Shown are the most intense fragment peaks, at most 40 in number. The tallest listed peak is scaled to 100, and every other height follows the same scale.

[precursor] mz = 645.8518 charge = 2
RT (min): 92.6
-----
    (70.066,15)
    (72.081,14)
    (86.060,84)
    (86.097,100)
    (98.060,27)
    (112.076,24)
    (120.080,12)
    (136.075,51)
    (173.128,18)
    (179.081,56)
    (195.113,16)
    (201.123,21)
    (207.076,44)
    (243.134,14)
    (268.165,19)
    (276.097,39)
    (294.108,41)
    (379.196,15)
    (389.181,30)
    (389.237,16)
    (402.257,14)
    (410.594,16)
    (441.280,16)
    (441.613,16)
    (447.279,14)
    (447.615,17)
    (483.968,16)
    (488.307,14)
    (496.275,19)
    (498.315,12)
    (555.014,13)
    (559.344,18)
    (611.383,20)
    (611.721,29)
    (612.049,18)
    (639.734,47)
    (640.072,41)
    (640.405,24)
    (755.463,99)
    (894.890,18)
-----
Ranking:
1. (carb)-YSLEPVAVELK	fairly high, 85%
Modified residues: carbamylation on the N-terminus
Monoisotopic mass: 1289.6867 Da
Precursor error: +1.8 ppm
Intensity explained: 59%
Protein: Phosphoglycerate kinase 1 (PGK1, P00558)
Position in protein: 76-86
Measured neutral mass: 1289.689 Da
Residues whose order the peaks leave open: L3-E4, P5-V6, E9-K11
Peak labels:
389.237  y3
488.307  y4
559.344  y5
755.463  y7
207.076  b1
294.108  b2
640.405  y6-18
276.097  b2-18
389.181  b3-18
179.081  a1
379.196  a3
173.128  internal SL-28
201.123  internal SL
243.134  internal LE
268.165  internal PVA
496.275  internal PVAVE
70.066  immonium P
72.081  immonium V
86.097  immonium L/I
136.075  immonium Y

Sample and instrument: Source species: Homo sapiens. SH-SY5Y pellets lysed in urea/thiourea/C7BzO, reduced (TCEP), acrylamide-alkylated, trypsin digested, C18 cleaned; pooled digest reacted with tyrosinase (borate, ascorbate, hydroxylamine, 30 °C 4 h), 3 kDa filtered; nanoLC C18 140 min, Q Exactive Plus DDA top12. Sample details: strain: SH-SY5Y; material: cell lysate tryptic digest (pooled, untreated cells); treatment: tyrosinase conversion; dose: tyrosinase:peptide 10:1. Enzyme used for proteolysis: trypsin.